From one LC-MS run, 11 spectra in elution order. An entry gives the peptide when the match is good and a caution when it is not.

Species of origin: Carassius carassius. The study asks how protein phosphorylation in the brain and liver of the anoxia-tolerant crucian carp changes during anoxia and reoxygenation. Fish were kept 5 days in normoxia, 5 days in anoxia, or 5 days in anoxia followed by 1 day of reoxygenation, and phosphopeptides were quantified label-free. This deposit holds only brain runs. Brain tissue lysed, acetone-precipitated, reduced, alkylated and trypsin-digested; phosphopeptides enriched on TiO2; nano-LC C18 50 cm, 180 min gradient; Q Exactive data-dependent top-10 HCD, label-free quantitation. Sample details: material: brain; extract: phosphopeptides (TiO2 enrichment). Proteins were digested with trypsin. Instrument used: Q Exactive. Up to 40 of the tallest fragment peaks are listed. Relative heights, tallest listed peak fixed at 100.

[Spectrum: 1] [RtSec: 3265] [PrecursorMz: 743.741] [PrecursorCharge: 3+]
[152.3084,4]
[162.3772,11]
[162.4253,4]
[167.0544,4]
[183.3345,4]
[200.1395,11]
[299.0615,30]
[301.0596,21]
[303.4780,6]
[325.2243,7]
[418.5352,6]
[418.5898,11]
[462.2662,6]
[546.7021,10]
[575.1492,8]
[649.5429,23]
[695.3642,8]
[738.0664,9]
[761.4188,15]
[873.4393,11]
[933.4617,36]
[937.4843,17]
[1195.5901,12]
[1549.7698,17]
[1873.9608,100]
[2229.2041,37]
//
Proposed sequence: NLKPVKPMQFLGDEETVRK (confidence 0.60)
Assigned peaks:
200.1395	a2
325.2243	internal KPV
738.0664	precursor-NH3+++
761.4188	y6
933.4617	y8
937.4843	y16++
1549.7698	y13
1873.9608	y16
2229.2041	precursor

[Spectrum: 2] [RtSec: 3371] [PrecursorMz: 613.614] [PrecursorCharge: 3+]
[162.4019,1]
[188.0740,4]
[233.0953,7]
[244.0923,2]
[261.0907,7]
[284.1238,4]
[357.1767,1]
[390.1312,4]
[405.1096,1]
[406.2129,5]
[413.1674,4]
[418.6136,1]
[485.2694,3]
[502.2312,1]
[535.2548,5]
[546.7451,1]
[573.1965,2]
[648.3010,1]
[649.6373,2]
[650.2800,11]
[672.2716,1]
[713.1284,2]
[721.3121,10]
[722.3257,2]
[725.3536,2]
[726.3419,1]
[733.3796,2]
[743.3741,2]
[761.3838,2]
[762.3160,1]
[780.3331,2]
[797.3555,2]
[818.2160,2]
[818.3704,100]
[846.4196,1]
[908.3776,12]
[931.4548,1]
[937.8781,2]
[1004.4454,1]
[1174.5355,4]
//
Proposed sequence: MEEFKDQLPADEC(+57.02)VK (confidence 0.99)
Assigned peaks:
233.0953	a2
244.0923	internal DQ
261.0907	b2
284.1238	internal PAD
357.1767	internal DQL
390.1312	b3
405.1096	internal DEC(+57.02)
406.2129	y3
413.1674	internal PADE
485.2694	internal KDQL
502.2312	b8-H2O++
535.2548	y4
573.1965	internal PADEC(+57.02)
650.2800	y5
721.3121	y6
725.3536	y12++
762.3160	b6-H2O
780.3331	b6
818.3704	y7
908.3776	b7
931.4548	y8
1004.4454	b8-NH3
1174.5355	y10

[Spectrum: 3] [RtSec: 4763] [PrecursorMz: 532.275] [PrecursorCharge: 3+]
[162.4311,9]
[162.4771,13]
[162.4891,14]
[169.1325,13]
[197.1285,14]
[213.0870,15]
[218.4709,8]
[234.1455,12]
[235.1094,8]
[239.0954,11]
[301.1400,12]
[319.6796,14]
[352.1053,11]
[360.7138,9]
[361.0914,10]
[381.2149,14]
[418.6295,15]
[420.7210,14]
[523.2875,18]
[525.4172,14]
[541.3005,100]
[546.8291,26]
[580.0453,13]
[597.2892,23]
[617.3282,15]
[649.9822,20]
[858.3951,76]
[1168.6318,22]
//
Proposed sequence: KTPDVPVNFSEFSK (confidence 0.90)
Assigned peaks:
169.1325	internal VP-CO
197.1285	internal VP
213.0870	internal PD
234.1455	y2
235.1094	internal FS
319.6796	b6++
381.2149	y3
523.2875	b5-H2O
541.3005	b5
597.2892	y5
858.3951	y7

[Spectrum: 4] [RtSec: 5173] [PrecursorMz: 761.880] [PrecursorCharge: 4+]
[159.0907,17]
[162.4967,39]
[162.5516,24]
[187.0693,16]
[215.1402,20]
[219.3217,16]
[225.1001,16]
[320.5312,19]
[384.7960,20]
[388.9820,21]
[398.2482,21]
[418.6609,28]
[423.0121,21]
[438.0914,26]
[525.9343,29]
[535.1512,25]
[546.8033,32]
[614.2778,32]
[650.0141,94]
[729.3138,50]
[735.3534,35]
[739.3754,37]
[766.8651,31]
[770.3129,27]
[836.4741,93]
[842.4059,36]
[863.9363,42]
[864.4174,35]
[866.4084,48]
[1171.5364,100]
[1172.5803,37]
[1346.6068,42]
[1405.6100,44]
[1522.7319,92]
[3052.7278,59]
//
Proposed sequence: DRINDDLISEFPDKFGSC(+57.02)VPHTTRPK (confidence 0.60)
Assigned peaks:
614.2778	b5
729.3138	b6
836.4741	y7
842.4059	b7
863.9363	y15++
1171.5364	b10

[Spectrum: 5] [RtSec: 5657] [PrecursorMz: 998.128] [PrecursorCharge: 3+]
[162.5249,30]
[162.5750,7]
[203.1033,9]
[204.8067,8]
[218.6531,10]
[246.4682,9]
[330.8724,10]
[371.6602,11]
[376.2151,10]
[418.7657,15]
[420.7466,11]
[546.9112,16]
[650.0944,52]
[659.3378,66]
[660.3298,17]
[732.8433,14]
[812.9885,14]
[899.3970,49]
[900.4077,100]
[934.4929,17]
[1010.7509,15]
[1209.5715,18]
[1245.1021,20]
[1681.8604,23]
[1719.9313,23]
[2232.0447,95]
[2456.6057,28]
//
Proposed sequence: TEDGTANAGSDYEFTEGTIVFKPGETQK (confidence 0.60)
Assigned peaks:
203.1033	a2
376.2151	y3
659.3378	y6
934.4929	y8
1209.5715	y22++
1245.1021	y23++
1681.8604	y15

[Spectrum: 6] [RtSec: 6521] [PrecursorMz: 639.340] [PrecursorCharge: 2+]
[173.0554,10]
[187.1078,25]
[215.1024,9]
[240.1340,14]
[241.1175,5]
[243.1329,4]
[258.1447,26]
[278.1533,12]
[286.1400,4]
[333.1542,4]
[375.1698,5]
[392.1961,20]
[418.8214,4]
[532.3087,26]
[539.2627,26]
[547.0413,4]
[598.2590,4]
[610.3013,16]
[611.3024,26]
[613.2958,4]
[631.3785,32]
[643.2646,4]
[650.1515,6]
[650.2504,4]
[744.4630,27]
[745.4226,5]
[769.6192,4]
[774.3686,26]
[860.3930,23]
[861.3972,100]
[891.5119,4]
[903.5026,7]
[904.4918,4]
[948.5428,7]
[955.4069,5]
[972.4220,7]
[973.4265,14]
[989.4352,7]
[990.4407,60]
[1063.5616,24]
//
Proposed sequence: DVDGFLVGGASLK (confidence 0.90)
Assigned peaks:
187.1078	a2
215.1024	b2
258.1447	y6-NH3++
532.3087	y6
631.3785	y7
744.4630	y8
948.5428	y10
1063.5616	y11

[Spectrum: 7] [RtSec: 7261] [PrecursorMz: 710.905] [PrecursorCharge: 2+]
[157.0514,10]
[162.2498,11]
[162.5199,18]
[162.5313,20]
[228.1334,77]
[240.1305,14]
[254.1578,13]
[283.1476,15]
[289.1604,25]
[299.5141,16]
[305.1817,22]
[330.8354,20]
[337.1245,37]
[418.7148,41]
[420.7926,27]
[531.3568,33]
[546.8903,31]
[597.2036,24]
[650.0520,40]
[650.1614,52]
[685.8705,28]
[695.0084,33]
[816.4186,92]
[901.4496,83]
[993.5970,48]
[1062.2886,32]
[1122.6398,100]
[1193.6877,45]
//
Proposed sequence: LNAETTLFIIASK (confidence 0.90)
Assigned peaks:
228.1334	b2
305.1817	y3
993.5970	y9
1122.6398	y10
1193.6877	y11

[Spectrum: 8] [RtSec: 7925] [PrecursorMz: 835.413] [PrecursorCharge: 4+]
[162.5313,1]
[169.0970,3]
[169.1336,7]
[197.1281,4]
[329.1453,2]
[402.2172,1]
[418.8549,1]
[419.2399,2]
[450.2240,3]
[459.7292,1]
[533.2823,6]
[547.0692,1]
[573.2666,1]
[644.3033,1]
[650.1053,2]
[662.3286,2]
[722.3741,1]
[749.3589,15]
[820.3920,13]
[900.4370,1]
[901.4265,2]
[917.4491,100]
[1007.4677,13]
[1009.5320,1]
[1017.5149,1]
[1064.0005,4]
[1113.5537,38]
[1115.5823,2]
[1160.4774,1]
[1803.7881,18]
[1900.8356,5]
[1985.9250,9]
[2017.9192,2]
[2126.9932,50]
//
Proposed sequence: AAADLMAYC(+57.02)DAHIREDPLIVPVPASENPFR (confidence 0.90)
Assigned peaks:
169.0970	internal PA
169.1336	internal VP-CO
197.1281	internal VP
329.1453	b4
402.2172	y3-NH3
419.2399	y3
450.2240	y8-H2O++
533.2823	y4
573.2666	b6
644.3033	b7
662.3286	y5
749.3589	y6
820.3920	y7
917.4491	y8
1007.4677	b18++
1064.0005	b19++
1113.5537	y10
1803.7881	b16
1900.8356	b17
2126.9932	b19

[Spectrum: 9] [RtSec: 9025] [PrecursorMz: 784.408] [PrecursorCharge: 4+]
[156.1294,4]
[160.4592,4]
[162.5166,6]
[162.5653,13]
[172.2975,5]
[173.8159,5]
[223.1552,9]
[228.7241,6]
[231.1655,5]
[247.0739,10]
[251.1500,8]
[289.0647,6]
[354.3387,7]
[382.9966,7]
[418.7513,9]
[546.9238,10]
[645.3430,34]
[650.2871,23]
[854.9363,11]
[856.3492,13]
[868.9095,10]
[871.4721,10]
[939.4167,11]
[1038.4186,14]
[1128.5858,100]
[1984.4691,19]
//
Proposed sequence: MDLTTLPDKVAIQLNDTHPAMAIPELMR (confidence 0.60)
Assigned peaks:
247.0739	b2
645.3430	y5
854.9363	y15++
1128.5858	y10

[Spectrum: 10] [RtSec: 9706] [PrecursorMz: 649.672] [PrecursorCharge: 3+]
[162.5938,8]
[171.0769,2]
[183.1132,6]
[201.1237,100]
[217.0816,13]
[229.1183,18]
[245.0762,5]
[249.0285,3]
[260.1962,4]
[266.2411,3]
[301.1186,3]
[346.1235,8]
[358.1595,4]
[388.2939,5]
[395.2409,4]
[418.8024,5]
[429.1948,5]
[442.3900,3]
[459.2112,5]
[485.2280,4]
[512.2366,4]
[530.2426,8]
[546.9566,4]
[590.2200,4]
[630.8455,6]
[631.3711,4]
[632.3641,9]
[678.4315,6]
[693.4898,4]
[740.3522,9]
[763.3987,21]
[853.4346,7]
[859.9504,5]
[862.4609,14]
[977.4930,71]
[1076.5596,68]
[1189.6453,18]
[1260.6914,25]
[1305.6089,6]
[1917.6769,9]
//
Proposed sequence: DLTDELALVDVMEDKLK (confidence 0.99)
Assigned peaks:
201.1237	a2
217.0816	internal TD
229.1183	b2
245.0762	internal DE
260.1962	y2
346.1235	internal TDE
358.1595	internal DEL
388.2939	y3
429.1948	internal DELA
630.8455	y11++
632.3641	y5
740.3522	b7-H2O
763.3987	y6
853.4346	b8-H2O
859.9504	y15++
862.4609	y7
977.4930	y8
1076.5596	y9
1189.6453	y10
1260.6914	y11

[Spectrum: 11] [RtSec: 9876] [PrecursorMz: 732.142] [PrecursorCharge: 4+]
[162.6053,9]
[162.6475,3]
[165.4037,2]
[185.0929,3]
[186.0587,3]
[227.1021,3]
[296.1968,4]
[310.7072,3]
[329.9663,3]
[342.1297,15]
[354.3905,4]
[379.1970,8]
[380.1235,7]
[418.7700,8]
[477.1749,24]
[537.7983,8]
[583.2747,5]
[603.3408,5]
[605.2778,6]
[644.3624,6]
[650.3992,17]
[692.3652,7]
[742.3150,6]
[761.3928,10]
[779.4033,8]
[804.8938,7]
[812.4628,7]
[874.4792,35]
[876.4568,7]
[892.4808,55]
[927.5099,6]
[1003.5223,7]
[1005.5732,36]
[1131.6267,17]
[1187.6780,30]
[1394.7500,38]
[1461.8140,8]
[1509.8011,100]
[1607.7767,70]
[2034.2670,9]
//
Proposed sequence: LQAHIESIILSLPEDLQGILHKPPS(+79.97)P (confidence 0.90)
Assigned peaks:
185.0929	y2-H3PO4
227.1021	internal PE
342.1297	internal PED
379.1970	y4-H3PO4
380.1235	y3
477.1749	y4
583.2747	internal PEDLQ
603.3408	b11++
605.2778	y5
644.3624	y6-H3PO4
692.3652	b6
742.3150	y6
761.3928	b7-H2O
779.4033	b7
874.4792	b8-H2O
892.4808	b8
1005.5732	b9
1187.6780	b11-H2O
1509.8011	y14-H3PO4
1607.7767	y14